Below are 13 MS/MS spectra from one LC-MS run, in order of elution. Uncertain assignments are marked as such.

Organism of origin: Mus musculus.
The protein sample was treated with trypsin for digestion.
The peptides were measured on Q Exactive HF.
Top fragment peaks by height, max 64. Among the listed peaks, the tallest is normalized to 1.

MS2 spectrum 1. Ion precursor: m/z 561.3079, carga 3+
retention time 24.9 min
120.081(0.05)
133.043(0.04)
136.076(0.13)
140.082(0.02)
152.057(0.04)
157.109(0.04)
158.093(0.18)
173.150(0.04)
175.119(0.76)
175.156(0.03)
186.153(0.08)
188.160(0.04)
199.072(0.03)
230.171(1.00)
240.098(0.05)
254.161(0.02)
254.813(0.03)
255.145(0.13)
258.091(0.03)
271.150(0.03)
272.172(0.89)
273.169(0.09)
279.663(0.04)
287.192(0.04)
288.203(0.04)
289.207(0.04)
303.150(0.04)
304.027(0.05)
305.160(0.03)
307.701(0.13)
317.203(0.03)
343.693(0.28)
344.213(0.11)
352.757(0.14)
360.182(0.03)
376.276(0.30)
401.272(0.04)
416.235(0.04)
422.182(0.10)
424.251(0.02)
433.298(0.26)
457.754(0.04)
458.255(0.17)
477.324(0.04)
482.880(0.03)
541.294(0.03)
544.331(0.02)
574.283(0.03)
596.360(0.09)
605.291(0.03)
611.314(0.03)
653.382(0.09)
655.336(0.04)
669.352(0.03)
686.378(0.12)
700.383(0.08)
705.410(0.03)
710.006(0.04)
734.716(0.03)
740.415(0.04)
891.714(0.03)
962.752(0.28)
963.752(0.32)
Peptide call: not identified

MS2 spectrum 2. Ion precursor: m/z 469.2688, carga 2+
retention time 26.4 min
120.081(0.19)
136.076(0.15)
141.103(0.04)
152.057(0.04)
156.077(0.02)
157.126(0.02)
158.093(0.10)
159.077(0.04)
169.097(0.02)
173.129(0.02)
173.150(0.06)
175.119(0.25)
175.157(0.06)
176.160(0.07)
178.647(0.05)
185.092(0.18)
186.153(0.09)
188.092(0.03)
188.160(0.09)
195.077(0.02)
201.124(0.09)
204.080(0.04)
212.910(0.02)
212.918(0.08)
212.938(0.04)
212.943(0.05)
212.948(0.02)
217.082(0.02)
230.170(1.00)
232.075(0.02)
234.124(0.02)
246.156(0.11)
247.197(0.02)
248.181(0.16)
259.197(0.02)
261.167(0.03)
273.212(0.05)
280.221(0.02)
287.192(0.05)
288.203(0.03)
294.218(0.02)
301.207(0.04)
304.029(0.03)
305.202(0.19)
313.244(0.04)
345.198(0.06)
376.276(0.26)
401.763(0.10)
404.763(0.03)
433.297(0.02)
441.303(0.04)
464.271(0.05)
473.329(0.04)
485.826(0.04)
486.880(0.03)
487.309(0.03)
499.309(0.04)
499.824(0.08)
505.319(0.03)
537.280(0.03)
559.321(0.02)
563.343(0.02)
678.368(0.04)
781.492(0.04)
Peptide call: none found

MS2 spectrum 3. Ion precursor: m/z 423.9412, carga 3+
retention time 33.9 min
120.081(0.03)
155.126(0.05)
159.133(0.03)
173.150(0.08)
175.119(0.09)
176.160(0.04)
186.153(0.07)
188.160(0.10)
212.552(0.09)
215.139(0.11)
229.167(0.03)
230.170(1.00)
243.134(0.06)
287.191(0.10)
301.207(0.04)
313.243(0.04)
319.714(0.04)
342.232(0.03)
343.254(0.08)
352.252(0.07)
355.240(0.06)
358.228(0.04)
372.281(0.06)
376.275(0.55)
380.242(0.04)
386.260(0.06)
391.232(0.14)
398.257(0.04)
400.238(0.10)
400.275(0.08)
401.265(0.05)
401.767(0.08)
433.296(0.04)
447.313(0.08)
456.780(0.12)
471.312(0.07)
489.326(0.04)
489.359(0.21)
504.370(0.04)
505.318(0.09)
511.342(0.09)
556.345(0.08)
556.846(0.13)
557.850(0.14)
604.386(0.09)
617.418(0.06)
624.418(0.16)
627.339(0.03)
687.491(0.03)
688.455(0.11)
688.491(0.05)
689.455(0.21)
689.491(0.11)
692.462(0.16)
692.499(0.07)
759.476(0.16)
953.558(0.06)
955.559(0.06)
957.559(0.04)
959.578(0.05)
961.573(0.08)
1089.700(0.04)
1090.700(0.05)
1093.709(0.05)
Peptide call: not identified

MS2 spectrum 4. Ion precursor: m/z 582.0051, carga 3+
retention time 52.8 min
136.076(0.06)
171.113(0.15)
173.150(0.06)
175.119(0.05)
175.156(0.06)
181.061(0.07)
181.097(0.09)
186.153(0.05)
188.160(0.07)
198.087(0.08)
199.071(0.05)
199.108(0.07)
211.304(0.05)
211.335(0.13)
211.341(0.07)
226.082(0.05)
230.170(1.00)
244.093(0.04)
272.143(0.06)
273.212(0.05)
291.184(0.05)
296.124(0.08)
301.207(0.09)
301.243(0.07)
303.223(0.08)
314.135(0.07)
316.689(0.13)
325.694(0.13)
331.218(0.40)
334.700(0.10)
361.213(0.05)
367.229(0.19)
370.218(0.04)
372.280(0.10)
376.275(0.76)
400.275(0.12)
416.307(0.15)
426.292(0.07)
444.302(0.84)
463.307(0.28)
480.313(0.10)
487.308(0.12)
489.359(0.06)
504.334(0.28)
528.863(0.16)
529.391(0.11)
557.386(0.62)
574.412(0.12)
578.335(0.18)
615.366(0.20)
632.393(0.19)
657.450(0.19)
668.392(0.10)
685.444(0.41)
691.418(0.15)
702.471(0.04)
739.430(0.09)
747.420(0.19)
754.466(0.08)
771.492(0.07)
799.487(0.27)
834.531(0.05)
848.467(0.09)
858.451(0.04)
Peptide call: [TMT6plex]-HLTSAQSVLDSK[TMT6plex]
Probability correct: 98%
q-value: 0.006
Peak assignments: 376.275 y1; 463.307 y2; 578.335 y3; 691.418 y4; 367.229 b1; 480.313 b2; 291.184 b3++; 668.392 b4; 334.700 b4++; 739.430 b5; 370.218 b5++; 325.694 b4-H2O++; 361.213 b5-H2O++; 230.170 intact tag
Further peaks fit a co-eluting peptide: [TMT6plex]-TIIQNPTDQQK[TMT6plex], 3+, precursor 582.01. Ions: 444.302 b2; 504.334 y2; 557.386 b3; 632.393 y3; 685.444 b4; 747.420 y4; 799.487 b5; 848.467 y5

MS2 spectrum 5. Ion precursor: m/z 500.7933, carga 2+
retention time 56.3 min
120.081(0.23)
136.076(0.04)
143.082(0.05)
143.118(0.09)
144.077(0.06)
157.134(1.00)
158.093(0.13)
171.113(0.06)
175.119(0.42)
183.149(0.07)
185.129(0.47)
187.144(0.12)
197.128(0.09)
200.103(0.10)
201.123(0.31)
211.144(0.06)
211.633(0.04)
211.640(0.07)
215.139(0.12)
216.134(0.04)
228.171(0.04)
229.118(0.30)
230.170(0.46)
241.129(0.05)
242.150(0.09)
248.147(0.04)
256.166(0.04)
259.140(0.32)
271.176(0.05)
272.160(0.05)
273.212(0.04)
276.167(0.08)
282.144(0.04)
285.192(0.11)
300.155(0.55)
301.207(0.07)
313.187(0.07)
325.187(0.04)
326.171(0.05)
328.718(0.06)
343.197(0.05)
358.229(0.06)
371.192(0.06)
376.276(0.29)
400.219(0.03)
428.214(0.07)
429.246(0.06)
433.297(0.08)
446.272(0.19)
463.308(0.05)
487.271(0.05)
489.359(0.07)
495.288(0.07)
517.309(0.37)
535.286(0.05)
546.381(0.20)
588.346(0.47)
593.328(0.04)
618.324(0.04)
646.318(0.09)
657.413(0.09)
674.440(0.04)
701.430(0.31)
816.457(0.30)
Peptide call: unassigned

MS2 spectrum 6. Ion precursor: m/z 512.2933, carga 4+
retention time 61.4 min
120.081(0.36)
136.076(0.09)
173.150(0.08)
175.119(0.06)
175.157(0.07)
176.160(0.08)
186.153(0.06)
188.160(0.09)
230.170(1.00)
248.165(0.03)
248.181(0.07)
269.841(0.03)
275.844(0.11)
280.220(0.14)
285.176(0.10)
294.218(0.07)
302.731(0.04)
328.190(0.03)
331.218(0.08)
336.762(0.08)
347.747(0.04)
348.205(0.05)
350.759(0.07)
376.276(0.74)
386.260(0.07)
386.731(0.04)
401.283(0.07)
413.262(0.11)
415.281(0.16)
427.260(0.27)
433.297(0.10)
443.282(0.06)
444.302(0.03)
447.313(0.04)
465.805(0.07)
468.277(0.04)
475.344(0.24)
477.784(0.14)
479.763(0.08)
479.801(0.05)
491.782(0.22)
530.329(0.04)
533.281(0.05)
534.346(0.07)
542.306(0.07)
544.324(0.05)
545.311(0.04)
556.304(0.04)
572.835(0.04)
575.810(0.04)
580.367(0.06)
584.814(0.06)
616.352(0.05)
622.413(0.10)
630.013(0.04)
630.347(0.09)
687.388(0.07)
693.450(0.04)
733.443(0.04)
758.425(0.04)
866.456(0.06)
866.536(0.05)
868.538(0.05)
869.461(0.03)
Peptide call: unassigned

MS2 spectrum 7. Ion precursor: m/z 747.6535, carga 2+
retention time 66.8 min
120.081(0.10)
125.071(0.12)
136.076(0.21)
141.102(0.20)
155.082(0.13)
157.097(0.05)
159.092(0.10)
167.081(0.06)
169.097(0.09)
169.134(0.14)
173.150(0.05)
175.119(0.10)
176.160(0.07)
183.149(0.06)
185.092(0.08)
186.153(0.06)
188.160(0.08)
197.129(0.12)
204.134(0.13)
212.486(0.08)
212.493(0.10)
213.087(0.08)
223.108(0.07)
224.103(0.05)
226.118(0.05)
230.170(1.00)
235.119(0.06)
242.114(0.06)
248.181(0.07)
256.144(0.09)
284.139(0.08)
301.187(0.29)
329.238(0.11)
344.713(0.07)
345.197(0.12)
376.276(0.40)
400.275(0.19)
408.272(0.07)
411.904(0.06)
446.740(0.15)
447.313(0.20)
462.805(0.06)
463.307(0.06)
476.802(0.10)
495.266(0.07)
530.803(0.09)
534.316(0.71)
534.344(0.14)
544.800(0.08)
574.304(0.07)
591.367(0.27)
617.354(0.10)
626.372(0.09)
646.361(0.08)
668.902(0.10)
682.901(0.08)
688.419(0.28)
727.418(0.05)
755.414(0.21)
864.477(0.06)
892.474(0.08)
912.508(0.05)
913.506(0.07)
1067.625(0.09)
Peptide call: none found

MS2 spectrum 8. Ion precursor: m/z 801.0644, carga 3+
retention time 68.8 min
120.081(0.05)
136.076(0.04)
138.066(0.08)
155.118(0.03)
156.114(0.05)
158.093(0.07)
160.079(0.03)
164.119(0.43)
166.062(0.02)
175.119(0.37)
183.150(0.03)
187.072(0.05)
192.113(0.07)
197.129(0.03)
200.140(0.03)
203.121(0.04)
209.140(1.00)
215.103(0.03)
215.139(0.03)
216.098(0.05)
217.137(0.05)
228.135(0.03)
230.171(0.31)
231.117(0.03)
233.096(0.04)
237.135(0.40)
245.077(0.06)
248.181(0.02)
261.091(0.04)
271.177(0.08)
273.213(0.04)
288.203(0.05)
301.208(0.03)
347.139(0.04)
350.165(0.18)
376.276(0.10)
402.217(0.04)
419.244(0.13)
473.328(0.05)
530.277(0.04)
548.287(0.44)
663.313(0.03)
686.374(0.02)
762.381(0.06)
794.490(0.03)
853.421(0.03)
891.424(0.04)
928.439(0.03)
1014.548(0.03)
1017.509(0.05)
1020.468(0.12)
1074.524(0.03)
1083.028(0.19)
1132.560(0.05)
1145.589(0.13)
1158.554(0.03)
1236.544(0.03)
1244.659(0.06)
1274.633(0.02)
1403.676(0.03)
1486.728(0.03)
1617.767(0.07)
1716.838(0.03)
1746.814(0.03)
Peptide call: not identified

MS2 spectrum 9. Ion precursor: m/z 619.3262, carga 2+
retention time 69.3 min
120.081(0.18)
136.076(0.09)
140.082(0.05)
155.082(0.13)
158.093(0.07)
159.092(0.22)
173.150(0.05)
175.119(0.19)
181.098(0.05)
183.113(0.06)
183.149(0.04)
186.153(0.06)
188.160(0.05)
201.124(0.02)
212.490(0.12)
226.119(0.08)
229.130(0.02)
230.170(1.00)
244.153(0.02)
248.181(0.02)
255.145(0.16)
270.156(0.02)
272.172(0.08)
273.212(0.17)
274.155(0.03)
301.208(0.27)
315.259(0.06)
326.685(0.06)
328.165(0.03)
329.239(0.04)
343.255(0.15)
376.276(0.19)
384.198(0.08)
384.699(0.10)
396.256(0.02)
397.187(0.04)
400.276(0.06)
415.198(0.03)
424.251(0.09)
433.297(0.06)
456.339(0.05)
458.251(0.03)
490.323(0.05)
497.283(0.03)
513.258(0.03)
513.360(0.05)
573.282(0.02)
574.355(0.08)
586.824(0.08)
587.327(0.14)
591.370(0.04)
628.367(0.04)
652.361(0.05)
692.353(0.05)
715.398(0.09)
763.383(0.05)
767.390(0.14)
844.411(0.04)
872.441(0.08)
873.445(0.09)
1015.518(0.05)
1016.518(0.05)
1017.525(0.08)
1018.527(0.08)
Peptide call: unknown

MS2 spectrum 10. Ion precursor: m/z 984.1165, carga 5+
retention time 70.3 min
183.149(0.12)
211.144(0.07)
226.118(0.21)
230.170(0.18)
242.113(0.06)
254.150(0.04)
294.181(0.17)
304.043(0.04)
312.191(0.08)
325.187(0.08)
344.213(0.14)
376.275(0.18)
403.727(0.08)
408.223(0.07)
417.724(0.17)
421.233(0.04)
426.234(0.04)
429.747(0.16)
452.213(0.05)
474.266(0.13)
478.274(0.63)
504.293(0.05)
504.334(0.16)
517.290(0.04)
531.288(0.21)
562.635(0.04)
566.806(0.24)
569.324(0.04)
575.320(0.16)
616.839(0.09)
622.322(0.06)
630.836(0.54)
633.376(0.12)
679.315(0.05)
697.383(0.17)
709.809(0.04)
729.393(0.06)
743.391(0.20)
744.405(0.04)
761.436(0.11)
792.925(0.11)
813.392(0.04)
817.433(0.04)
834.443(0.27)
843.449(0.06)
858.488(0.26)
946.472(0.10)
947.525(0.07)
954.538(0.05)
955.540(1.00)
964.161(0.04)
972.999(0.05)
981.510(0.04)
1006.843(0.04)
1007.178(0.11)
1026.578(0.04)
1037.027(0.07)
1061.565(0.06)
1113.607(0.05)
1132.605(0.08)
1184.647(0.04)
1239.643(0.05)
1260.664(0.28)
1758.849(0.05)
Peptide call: unassigned

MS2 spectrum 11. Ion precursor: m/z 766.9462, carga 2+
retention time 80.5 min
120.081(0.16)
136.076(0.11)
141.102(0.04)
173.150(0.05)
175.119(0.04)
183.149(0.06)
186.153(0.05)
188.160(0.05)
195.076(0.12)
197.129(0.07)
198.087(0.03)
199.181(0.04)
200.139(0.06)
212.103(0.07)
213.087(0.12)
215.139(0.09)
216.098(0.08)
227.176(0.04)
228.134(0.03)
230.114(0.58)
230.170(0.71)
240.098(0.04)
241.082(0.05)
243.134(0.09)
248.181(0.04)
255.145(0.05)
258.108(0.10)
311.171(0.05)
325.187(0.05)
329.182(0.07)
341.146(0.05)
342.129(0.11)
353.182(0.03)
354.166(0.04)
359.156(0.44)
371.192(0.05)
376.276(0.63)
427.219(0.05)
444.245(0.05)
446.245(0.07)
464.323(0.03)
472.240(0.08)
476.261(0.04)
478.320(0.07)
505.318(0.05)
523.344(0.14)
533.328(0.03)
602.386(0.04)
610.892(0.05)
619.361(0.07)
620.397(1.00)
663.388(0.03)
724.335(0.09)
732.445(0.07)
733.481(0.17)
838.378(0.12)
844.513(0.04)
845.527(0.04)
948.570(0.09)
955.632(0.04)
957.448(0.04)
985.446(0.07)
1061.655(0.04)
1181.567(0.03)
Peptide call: unknown
Part of the spectrum fits: [TMT6plex]-TDYDNFLM[Oxidation]AHLINEK[TMT6plex], 3+, precursor 766.73. Ions: 376.276 y1; 446.245 b2; 505.318 y2; 619.361 y3; 724.335 b4; 732.445 y4; 838.378 b5; 845.527 y5; 985.446 b6

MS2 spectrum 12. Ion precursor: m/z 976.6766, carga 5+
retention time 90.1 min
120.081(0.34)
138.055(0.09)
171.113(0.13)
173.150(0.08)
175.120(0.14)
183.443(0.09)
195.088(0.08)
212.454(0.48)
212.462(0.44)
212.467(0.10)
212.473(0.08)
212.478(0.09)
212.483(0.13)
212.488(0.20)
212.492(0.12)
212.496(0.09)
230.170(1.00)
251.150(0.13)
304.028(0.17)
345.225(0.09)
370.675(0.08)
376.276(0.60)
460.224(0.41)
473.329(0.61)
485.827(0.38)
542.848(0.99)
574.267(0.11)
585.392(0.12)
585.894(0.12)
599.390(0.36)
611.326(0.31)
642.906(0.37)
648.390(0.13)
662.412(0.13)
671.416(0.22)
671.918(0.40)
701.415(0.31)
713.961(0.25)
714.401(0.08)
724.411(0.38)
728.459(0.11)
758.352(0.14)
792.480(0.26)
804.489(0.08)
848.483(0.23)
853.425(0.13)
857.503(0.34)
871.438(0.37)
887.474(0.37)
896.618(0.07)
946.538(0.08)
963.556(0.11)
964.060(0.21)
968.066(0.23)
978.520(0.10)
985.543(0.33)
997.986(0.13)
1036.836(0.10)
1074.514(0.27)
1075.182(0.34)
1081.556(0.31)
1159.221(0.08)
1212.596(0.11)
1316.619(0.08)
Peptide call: [TMT6plex]-DDNPSLPPFERPEAEAMC[Carbamidomethyl]TSFK[TMT6plex]ENPTTFMGHYLHEVAR
Probability correct: 90%
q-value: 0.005
Peak assignments: 175.120 y1; 345.225 y3; 611.326 y5; 724.411 y6; 887.474 y7; 1081.556 y9; 460.224 b2; 574.267 b3; 758.352 b5; 871.438 b6; 997.986 b16++; 1074.514 b24+++; 853.425 b6-H2O; 120.081 immonium F; 230.170 intact tag

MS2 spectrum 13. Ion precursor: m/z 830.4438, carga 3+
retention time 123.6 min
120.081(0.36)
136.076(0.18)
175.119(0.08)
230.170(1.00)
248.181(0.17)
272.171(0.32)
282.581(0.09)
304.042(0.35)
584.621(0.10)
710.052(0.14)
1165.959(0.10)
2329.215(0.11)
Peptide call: no peptide assigned